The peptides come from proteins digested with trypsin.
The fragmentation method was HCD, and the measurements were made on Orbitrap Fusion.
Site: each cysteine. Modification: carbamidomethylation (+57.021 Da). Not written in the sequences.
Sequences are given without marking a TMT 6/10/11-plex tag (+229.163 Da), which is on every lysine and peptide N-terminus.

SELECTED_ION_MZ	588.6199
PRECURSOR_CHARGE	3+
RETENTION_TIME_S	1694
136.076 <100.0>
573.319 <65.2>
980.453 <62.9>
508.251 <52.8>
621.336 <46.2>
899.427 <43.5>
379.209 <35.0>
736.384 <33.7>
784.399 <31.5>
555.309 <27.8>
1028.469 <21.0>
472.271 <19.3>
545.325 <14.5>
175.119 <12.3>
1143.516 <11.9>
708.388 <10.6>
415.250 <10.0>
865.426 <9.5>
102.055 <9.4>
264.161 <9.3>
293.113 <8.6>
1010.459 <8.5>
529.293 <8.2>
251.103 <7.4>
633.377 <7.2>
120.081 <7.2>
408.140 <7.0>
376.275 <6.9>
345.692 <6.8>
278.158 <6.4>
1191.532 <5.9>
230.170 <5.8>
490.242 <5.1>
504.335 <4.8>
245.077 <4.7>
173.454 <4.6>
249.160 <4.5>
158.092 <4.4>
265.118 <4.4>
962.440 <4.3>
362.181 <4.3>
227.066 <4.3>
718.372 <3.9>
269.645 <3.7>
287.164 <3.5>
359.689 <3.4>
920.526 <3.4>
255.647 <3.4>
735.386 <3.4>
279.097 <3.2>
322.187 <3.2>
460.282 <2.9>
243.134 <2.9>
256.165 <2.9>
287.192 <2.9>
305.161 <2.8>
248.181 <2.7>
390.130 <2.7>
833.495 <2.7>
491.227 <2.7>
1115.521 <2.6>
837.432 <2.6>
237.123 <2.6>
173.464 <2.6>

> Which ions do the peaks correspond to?
y1 (175.119); y2 (322.187); y3 (379.209); y4 (508.251); y5 (621.336); y6 (784.399); y7 (899.427); y8 (1028.469); y9 (1191.532); b1 (287.192); b2 (415.250); b3 (472.271); b4 (573.319); b5 (736.384); b6 (865.426); b7 (980.453); b8 (1143.516); y1-NH3 (158.092); y2-NH3 (305.161); y3-NH3 (362.181); y4-H2O (490.242); y4-NH3 (491.227); y8-H2O (1010.459); b4-H2O (555.309); b5-H2O (718.372); b7-H2O (962.440); a4 (545.325); a5 (708.388); a6 (837.432); a8 (1115.521); internal ED-H2O (227.066); internal TY-CO (237.123); internal LE (243.134); internal ED (245.077); internal DY-CO (251.103); internal TY (265.118); internal DY (279.097); internal YE (293.113); internal YED-H2O (390.130); internal YED (408.140); imm. E (102.055); imm. F (120.081); imm. Y (136.076); whole tag (230.170)

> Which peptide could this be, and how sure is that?
GQGTYEDYLEGFR
Est. probability: 99%

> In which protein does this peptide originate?
Myosin light chain 6B (MYL6B, P14649), residues 139 to 151.

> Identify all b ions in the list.
b1, b2, b3, b4, b5, b6, b7 and b8.